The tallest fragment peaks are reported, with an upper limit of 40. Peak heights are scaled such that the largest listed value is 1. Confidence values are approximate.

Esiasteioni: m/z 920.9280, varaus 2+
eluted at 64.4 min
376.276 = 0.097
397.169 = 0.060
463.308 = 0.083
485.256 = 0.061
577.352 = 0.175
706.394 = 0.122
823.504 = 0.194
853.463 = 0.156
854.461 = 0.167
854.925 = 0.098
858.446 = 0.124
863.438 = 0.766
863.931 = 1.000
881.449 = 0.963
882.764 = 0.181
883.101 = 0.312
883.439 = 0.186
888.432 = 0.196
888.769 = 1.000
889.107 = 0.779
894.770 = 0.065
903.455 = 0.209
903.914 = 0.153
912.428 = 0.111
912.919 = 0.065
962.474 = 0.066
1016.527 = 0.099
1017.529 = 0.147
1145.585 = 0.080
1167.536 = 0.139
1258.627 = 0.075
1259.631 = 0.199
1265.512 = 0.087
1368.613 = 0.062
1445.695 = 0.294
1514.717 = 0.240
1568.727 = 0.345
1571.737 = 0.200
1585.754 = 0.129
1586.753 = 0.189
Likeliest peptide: [+229.1629]-S[+79.9663]GENQYFENSK[+229.1629] (0.90)
PTMs: a TMT 6/10/11-plex tag on the N-terminus, phosphorylation on S1 and a TMT 6/10/11-plex tag on K11; Formula: C71[13C]8H120N17[15N]2O29P; Monoisotopic mass: 1839.8446 Da; Precursor error: -1.7 ppm; Cleavages seen: 8 of 10; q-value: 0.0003; Observed mass: 1839.841 Da; Order taken from the database: G2-E3, N4-Q5
Ions assigned: 376.276: y1; 397.169: b1; 463.308: y2; 485.256: b3-H3PO4; 577.352: y3; 706.394: y4; 853.463: y5; 854.461: y5 M+1; 1016.527: y6; 1258.627: y8

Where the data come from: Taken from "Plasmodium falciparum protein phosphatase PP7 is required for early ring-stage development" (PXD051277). Sample: Plasmodium falciparum 3D7. Digestion was done with trypsin. Peptides were fragmented with CID and the spectra were recorded on Orbitrap Eclipse.